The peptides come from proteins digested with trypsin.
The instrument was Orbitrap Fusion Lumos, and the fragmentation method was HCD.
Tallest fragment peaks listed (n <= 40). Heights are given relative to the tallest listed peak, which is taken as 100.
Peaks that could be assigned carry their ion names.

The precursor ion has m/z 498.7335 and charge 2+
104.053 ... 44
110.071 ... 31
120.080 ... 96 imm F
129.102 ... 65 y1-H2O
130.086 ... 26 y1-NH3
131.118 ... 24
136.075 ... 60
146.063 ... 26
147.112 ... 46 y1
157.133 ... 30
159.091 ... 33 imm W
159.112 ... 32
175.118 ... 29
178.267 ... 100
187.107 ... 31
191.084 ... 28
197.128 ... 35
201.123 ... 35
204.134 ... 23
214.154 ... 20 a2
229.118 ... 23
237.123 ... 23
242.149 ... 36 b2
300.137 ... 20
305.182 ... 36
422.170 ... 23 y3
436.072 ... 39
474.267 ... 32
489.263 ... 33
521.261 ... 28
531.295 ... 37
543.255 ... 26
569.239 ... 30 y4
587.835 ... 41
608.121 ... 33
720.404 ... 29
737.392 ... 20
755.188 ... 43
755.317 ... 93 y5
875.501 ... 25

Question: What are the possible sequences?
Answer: LQWFC(+57.02)DK (95%)

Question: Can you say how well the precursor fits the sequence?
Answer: By calculation the m/z is 498.7340, which means an error of -1.0 ppm.